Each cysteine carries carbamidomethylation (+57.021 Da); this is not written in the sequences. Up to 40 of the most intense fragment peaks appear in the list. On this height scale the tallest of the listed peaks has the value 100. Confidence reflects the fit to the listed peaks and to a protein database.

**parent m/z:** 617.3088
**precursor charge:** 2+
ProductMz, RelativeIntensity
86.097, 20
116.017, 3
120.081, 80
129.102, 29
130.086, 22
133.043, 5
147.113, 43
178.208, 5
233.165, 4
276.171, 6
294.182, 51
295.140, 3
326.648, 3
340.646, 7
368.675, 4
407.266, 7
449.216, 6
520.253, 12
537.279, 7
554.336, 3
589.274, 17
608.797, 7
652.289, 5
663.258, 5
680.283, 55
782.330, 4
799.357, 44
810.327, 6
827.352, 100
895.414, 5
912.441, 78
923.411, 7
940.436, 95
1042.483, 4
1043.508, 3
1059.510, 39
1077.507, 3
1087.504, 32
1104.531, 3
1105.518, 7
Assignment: RYEACFLFK (prob. 0.99)
Formula: C58H84N14O14S
Error: +1.5 ppm
Matched intensity: 91%
Bond coverage: 7 of 8
Observed mass: 1232.603 Da
Residues whose order the peaks leave open: Y2-E3
Matched peaks: 147.113 (y1), 294.182 (y2), 407.266 (y3), 554.336 (y4), 1077.507 (y8), 449.216 (b3), 520.253 (b4), 680.283 (b5), 340.646 (b5 2+), 827.352 (b6), 940.436 (b7), 1087.504 (b8), 129.102 (y1-H2O), 130.086 (y1-NH3), 276.171 (y2-H2O), 663.258 (b5-NH3), 810.327 (b6-NH3), 923.411 (b7-NH3), 652.289 (a5), 799.357 (a6), 912.441 (a7), 1059.510 (a8), 608.797 (p-NH3 2+), 86.097 (imm L/I), 120.081 (imm F), 133.043 (imm C(cam))

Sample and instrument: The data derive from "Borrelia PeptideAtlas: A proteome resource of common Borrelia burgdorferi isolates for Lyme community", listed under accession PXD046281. The origin of the sample is Borreliella burgdorferi. Sample conditions: run type: fraction series; strain: B31-5A4; extract: total proteome, high pH reversed-phase fractionation; fraction: fraction 13.